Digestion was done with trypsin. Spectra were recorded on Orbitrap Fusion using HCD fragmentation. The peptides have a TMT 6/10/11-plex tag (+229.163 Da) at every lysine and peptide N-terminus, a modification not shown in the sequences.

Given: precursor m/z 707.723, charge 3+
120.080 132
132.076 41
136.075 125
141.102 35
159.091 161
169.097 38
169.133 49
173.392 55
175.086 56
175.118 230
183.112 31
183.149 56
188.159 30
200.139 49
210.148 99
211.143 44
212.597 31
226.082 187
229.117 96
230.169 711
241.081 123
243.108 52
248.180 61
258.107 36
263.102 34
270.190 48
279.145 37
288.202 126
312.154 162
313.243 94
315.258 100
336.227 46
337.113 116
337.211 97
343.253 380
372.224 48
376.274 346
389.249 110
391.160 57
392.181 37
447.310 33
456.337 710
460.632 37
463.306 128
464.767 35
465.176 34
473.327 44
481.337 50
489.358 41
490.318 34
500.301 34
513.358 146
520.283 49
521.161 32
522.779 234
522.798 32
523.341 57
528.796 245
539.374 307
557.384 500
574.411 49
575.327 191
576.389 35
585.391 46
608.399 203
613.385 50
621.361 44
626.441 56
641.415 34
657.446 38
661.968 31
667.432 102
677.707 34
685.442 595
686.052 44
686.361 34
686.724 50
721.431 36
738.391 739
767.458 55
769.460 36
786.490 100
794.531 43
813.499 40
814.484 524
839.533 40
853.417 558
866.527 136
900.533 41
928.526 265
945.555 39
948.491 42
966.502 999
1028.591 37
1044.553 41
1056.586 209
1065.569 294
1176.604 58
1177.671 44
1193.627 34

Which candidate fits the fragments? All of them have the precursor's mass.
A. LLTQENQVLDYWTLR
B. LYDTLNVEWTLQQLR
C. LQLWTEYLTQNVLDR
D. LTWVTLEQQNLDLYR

Candidate A, LLTQENQVLDYWTLR. Number of matched b and y ions: 16 for A, 3 for B, 2 for C and 2 for D.

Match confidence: 99%
Marked peaks:
y7 966.502
y5 738.391
tag ion 230.169
b2 456.337
b4 685.442
y6 853.417
b5 814.484
b3 557.384
b1 343.253
b3-H2O 539.374
y8 1065.569
b6 928.526
y1 175.118
b7 1056.586
y4 575.327
imm(W) 159.091
y2 288.202
imm(Y) 136.075
y3 389.249
b4-H2O 667.432
a1 315.258
a5 786.490
internal LD 229.117
y9-NH3 1176.604
internal NQ 243.108
y2-H2O 270.190
y3-NH3 372.224
y7-H2O 948.491
a6 900.533
a4 657.446
a7 1028.591
internal LDY 392.181
internal QE 258.107
y9 1193.627
internal DYW 465.176